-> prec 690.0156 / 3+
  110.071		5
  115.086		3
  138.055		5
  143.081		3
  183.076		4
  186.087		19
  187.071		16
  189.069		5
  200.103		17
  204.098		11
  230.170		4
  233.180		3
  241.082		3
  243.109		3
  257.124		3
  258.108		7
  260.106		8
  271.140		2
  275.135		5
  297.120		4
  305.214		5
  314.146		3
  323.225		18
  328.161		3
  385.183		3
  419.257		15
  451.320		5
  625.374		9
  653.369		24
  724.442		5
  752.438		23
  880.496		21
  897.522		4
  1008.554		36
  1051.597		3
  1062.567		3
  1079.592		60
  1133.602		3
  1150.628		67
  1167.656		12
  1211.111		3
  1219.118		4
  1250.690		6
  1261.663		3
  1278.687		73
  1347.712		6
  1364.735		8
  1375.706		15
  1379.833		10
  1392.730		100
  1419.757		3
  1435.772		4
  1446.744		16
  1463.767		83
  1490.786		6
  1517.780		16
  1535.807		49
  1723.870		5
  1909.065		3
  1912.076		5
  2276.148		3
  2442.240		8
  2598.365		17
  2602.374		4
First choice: (+304.21)-NPHVQQAAQNAAMGAAQG (confidence 0.99)
PTMs: a TMTpro tag on the N-terminus | Calculated monoisotopic mass: 2067.0241 Da | Bonds covered: 12 of 17 | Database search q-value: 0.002 | Protein match: Secretory carrier-associated membrane protein 5 (Scamp5, Q9JKE3) | Observed mass: 2067.025 Da | Cleavage: one end was not made by the enzyme
Annotated peaks: imm(H) = 110.071, internal AA-CO = 115.086, internal AA = 143.081, y2-H2O = 186.087, y2-NH3 = 187.071, internal MG = 189.069, internal QA = 200.103, y2 = 204.098, internal QN = 243.109, y3-H2O = 257.124, y3-NH3 = 258.108, internal AMG = 260.106, internal QAA = 271.140, y3 = 275.135, whole tag = 305.214, internal AQN = 314.146, y4-H2O = 328.161, internal AAQN = 385.183, b1 = 419.257, a3 = 625.374, b3 = 653.369, a4 = 724.442, b4 = 752.438, b5 = 880.496, b6 = 1008.554, a7 = 1051.597, b7-NH3 = 1062.567, b7 = 1079.592, b8-NH3 = 1133.602, b8 = 1150.628, a9 = 1250.690, b9-NH3 = 1261.663, b9 = 1278.687, a10 = 1364.735, b10-NH3 = 1375.706, b10 = 1392.730, a11 = 1435.772, b11-NH3 = 1446.744, b11 = 1463.767, b12-NH3 = 1517.780

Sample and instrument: Organism(s): Rattus norvegicus. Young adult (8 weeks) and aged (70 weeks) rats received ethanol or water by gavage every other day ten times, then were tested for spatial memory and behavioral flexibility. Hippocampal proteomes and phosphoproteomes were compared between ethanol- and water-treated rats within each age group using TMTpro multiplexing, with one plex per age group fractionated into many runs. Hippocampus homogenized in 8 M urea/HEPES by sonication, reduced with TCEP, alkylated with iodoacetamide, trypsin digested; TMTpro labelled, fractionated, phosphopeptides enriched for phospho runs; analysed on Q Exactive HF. Sample details: material: hippocampus; time: aged (70 weeks old at start); tmt mix: ethanol gavage and water gavage rats; fraction: 20. enzyme=trypsin. MS instrument: Q Exactive HF.